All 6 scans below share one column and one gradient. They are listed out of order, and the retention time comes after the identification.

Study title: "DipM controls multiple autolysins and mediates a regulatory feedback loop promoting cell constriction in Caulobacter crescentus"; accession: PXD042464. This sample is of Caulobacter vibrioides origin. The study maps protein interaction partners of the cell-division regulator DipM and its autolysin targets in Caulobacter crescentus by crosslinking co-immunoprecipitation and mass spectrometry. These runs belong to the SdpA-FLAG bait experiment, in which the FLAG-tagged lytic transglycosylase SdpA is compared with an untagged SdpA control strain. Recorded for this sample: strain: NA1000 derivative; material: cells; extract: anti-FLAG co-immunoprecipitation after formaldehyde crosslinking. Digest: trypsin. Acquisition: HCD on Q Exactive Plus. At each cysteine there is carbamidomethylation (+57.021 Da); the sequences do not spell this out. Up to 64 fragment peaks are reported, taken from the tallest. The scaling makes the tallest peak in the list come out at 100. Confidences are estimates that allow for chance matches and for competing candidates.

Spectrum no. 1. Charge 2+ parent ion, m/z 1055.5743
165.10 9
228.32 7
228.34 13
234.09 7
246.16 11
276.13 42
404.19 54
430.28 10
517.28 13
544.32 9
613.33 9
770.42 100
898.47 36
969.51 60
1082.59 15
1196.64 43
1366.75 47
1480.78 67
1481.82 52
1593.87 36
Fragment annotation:
* 246.16 = y2
* 430.28 = y4
* 544.32 = y5
* 770.42 = y7
* 898.47 = y8
* 969.51 = y9
* 1082.59 = y10
* 1196.64 = y11
* 1366.75 = y13
* 1480.78 = y14
* 1593.87 = y15
* 276.13 = b2
* 404.19 = b3
* 517.28 = b4
* 613.33 = b5-NH3
Best hit: FQQLLNGLNIAQPENAIAR
Confidence: 0.99
Recorded at 57.9 min

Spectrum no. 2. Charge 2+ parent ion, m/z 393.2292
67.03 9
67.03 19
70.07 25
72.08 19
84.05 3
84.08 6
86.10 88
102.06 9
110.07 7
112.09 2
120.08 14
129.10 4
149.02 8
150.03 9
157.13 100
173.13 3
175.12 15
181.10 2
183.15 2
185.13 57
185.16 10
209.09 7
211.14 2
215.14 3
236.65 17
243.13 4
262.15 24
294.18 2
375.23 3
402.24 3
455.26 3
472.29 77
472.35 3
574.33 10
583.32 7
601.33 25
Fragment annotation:
* 175.12 = y1
* 262.15 = y2
* 375.23 = y3
* 472.29 = y4
* 236.65 = y4++
* 601.33 = y5
* 185.13 = b2
* 455.26 = y4-NH3
* 583.32 = y5-H2O
* 157.13 = a2
* 183.15 = internal-PL-CO
* 211.14 = internal-PL
* 215.14 = internal-LE-CO
* 243.13 = internal-LE
* 70.07 = imm P
* 84.05 = imm E-H2O
* 86.10 = imm L/I
* 102.06 = imm E
* 112.09 = imm R-NH3
Best hit: ALEPLSR
Confidence: 0.99
Recorded at 20.8 min

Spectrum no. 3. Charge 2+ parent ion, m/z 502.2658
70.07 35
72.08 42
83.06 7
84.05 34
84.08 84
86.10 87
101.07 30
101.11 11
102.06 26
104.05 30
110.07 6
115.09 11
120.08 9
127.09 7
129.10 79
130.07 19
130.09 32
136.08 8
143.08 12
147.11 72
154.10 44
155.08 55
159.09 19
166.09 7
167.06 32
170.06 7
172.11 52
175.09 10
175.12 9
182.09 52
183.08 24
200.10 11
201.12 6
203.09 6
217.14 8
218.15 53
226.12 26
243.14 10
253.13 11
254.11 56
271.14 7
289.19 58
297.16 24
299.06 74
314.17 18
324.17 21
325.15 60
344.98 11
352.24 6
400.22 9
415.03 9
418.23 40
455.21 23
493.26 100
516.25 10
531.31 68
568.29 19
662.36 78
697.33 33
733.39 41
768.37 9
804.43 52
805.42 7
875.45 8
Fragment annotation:
* 147.11 = y1
* 218.15 = y2
* 289.19 = y3
* 418.23 = y4
* 531.31 = y5
* 662.36 = y6
* 733.39 = y7
* 804.43 = y8
* 200.10 = b2
* 271.14 = b3
* 129.10 = y1-H2O
* 130.09 = y1-NH3
* 201.12 = y2-NH3
* 400.22 = y4-H2O
* 182.09 = b2-H2O
* 183.08 = b2-NH3
* 253.13 = b3-H2O
* 254.11 = b3-NH3
* 324.17 = b4-H2O
* 325.15 = b4-NH3
* 455.21 = b5-H2O
* 568.29 = b6-H2O
* 697.33 = b7-H2O
* 768.37 = b8-H2O
* 101.07 = a1
* 172.11 = a2
* 493.26 = precursor-H2O++
* 115.09 = internal-AA-CO
* 143.08 = internal-AA
* 175.09 = internal-AM-CO
* 203.09 = internal-AM
* 243.14 = internal-LE
* 314.17 = internal-LEA
* 84.05 = imm E-H2O
* 84.08 = imm K-NH3
* 86.10 = imm L/I
* 101.11 = imm K
* 102.06 = imm E
* 104.05 = imm M
Best hit: QAAAMLEAAK
Confidence: 0.99
Recorded at 21.1 min

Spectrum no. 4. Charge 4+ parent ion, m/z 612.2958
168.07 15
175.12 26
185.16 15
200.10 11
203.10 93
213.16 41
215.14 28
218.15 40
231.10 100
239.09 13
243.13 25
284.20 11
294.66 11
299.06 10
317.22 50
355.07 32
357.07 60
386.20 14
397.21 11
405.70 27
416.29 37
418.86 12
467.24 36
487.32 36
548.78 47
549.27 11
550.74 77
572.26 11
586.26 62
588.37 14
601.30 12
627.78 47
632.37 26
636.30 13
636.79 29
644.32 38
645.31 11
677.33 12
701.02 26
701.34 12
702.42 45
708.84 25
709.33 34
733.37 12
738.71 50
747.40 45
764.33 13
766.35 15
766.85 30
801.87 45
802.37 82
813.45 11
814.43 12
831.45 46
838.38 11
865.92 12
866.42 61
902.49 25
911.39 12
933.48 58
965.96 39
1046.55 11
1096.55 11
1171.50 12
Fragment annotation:
* 218.15 = y2
* 317.22 = y3
* 416.29 = y4
* 487.32 = y5
* 588.37 = y6
* 702.42 = y7
* 831.45 = y8
* 902.49 = y9
* 1046.55 = y11
* 243.13 = b2
* 838.38 = b7
* 550.74 = b9++
* 586.26 = b10++
* 636.79 = b11++
* 813.45 = y8-H2O
* 814.43 = y8-NH3
* 627.78 = b11-H2O++
* 764.33 = b14-NH3++
* 215.14 = a2
* 386.20 = internal-NTAV
Best hit: IETHHGYFDATQGSAENTAVVAK
Confidence: 0.99
Recorded at 23.5 min

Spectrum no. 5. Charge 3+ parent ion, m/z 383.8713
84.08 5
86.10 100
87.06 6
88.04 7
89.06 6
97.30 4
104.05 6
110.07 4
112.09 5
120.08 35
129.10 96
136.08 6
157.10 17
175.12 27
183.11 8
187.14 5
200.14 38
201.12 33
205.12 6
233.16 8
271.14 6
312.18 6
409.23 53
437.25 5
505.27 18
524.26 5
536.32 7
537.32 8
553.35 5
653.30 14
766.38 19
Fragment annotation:
* 175.12 = y1
* 312.18 = y2
* 409.23 = y3
* 205.12 = y3++
* 524.26 = y4
* 653.30 = y5
* 766.38 = y6
* 157.10 = b2
* 271.14 = b3
* 129.10 = a2
* 86.10 = imm L/I
* 87.06 = imm N
* 88.04 = imm D
* 110.07 = imm H
* 112.09 = imm R-NH3
Best hit: GVNLLEDPHR
Confidence: 0.99
Recorded at 24.4 min

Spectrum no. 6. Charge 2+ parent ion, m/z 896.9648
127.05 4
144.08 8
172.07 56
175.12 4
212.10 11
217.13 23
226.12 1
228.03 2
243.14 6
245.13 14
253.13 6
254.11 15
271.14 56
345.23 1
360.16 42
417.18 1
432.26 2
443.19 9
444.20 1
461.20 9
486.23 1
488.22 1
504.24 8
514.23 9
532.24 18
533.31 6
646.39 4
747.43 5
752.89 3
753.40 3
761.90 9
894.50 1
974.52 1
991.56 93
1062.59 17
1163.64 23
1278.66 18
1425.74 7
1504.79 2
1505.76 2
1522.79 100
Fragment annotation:
* 175.12 = y1
* 345.23 = y3
* 432.26 = y4
* 533.31 = y5
* 646.39 = y6
* 747.43 = y7
* 894.50 = y8
* 991.56 = y9
* 1062.59 = y10
* 1163.64 = y11
* 1278.66 = y12
* 1425.74 = y13
* 1522.79 = y14
* 761.90 = y14++
* 172.07 = b2
* 271.14 = b3
* 974.52 = y9-NH3
* 1504.79 = y14-H2O
* 1505.76 = y14-NH3
* 752.89 = y14-H2O++
* 253.13 = b3-H2O
* 254.11 = b3-NH3
* 144.08 = a2
* 243.14 = a3
* 217.13 = internal-PF-CO
* 245.13 = internal-PF
* 360.16 = internal-PFD
* 461.20 = internal-PFDT
* 532.24 = internal-PFDTA
Best hit: NGVPFDTAPFTITSGIR
Confidence: 0.99
Recorded at 61.5 min